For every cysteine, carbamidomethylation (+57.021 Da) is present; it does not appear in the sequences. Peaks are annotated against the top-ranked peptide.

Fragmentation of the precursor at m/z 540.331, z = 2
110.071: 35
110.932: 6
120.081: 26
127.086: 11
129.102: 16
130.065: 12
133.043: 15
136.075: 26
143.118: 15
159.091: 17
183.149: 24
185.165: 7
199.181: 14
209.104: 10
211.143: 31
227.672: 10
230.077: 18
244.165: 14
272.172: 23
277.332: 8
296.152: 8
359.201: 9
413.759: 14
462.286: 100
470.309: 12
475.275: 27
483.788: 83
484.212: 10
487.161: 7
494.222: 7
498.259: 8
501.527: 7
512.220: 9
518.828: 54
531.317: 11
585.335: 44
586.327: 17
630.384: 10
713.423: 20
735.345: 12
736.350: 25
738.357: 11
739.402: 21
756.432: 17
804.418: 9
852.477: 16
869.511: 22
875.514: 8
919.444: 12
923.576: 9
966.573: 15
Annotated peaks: y2 +PR (272.17), y4 +VV (470.31), y5 +D (585.34), y6 +K(carb) (756.43), y7 +L (869.51), y8 +P (966.57), y8 2+ (483.79), b2 +IP (211.14), y6-NH3 (739.40), y7-NH3 (852.48), y8-NH3 2+ (475.28), a2 (183.15), p-H2O 2+ (531.32)
Top candidate: IPLK(carb)DVVPR
Confidence in the match: good
PTMs: carbamylation on K4; Formula: C49H86N14O13; Explained intensity: 36%; Cleavages seen: 6 of 8; Protein's organism: Homo sapiens; Observed mass: 1078.647 Da

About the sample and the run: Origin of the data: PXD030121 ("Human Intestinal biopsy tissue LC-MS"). Sample from Homo sapiens. The sample: material: colon biopsy tissue; clinical group: severe ulcerative colitis; treatment: none (no infliximab history). Peptides were produced with trypsin as the protease. Acquired on Orbitrap Exploris 480 with HCD.